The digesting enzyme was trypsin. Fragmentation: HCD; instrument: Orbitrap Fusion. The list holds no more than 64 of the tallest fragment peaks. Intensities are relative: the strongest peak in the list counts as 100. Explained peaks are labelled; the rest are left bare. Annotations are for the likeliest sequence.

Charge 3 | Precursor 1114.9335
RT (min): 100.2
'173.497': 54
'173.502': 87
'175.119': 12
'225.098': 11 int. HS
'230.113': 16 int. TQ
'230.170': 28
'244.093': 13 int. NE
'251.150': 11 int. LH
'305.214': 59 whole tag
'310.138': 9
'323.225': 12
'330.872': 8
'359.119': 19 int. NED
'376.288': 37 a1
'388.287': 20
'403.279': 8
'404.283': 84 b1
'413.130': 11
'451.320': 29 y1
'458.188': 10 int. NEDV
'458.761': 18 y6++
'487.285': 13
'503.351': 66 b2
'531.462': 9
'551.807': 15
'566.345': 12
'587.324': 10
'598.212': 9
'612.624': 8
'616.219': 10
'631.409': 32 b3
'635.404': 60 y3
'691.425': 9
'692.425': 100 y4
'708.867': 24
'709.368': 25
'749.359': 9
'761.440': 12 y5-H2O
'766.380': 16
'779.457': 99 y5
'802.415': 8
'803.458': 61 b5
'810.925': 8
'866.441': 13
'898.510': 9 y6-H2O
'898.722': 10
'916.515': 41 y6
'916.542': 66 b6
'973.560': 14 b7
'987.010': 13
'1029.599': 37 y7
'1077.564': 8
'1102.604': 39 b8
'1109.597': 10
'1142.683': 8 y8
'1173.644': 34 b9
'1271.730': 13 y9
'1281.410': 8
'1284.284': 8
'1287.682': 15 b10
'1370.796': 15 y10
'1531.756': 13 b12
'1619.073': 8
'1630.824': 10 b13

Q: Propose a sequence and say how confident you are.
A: (tmtpro)-VVQGDIGEANEDVTQIVEILHSGPSK(tmtpro)
Confidence in the match: strong
Alternative assignments: none found

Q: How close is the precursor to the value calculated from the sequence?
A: Computed m/z 1114.9394, giving -5.3 ppm error.

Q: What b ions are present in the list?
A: b1, b2, b3, b5, b6, b7, b8, b9, b10, b12 and b13.

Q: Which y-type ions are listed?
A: y1, y3, y4, y5, y6, y7, y8, y9 and y10.